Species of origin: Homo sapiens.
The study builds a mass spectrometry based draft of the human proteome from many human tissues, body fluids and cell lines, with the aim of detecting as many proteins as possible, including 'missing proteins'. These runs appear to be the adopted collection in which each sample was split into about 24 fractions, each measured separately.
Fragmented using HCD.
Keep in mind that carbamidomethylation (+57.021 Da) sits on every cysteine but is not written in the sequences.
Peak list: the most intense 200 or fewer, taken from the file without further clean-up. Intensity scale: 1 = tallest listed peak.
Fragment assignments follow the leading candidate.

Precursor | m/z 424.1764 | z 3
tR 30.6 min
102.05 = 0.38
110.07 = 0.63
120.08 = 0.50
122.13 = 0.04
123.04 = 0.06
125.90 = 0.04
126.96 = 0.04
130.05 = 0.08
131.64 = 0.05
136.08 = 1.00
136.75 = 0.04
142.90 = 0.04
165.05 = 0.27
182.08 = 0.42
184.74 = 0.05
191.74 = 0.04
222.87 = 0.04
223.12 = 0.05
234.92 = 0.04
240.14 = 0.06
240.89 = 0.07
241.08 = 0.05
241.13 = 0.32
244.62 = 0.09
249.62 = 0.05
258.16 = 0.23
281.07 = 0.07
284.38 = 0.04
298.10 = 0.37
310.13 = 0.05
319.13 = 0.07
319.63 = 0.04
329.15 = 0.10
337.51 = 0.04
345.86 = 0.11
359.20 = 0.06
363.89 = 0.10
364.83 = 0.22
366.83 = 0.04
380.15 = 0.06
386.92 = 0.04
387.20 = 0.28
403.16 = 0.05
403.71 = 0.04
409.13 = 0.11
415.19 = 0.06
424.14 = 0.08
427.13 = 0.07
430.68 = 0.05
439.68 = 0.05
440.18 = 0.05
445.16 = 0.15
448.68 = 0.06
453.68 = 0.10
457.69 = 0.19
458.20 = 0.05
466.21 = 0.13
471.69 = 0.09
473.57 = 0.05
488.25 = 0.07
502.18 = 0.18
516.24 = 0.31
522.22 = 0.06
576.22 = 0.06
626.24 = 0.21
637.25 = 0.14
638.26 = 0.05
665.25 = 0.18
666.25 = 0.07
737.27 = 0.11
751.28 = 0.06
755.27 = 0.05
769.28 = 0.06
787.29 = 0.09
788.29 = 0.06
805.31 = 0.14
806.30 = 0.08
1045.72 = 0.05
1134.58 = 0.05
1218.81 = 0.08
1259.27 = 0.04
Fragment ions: 102.05 imm E, 110.07 imm H, 120.08 imm F, 136.08 imm Y, 182.08 y1, 240.14 b2-H2O, 241.13 b2-NH3, 249.62 b4-H2O 2+, 258.16 b2, 298.10 int CH, 329.15 y2, 359.20 a3, 387.20 b3, 403.16 b6 2+, 415.19 int REE, 445.16 int CHF, 466.21 y3, 471.69 b7 2+, 488.25 a4, 516.24 b4, 626.24 y4, 737.27 y5-H2O, 805.31 b6
First choice: TREEECHFY
Match confidence: 99%
Modified residues: only the fixed ones
Formula: C54H75N15O19S
Monoisotopic mass: 1269.5084 Da
Matched intensity: 57%
Bond coverage: 7 of 8
Protein match: Peroxiredoxin-4 (PRDX4, Q13162)
Protein positions: 46-54
Precursor neutral mass: 1269.507 Da
Order taken from the database: T1-R2